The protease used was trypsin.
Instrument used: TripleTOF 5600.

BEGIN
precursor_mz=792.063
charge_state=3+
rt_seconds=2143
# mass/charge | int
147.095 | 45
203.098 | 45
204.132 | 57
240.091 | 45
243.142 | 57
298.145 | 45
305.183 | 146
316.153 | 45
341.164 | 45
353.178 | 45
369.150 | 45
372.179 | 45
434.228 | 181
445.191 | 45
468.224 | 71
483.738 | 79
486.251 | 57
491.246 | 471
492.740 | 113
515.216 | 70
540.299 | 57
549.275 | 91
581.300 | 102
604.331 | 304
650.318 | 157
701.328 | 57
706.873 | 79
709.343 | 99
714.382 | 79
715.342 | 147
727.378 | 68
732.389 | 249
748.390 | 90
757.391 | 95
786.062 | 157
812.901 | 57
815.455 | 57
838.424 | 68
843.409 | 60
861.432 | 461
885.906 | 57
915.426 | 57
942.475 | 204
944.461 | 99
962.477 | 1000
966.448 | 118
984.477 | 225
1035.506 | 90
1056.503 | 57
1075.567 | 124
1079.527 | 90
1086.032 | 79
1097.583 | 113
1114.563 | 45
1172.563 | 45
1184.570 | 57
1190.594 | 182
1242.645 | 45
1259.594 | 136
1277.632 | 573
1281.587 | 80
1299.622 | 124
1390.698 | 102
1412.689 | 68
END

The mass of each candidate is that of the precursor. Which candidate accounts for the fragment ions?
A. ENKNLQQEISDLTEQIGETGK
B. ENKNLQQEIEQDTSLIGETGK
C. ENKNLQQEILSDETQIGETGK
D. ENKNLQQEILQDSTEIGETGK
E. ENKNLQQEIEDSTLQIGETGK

Candidate A. b and y ions matched in the spectrum: 23 for A, 14 for B, 17 for C, 14 for D and 15 for E.

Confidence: 99%
Identified fragments: 962.48 y9 | 1277.63 y12 | 491.25 y5 | 861.43 y8 | 604.33 y6 | 732.39 y7 | 984.48 b8 | 942.48 b16^2+ | 1190.59 y11 | 434.23 y4 | 650.32 b11^2+ | 786.06 p-H2O^3+ | 305.18 y3 | 1259.59 y12-H2O | 1075.57 y10 | 1299.62 b11 | 492.74 b8^2+ | 581.30 b5-H2O | 1390.70 y13 | 944.46 y9-H2O | 757.39 b13^2+ | 549.28 b9^2+ | 1035.51 b18^2+ | 483.74 b8-H2O^2+ | 714.38 y7-H2O | 1086.03 b19^2+ | 468.22 b4-H2O | 727.38 b6 | 1412.69 b12 | 843.41 y8-H2O | 204.13 y2 | 812.90 b14-H2O^2+ | 1172.56 y11-H2O | 316.15 internal ISD | 445.19 internal EISD | 1114.56 y20-NH3^2+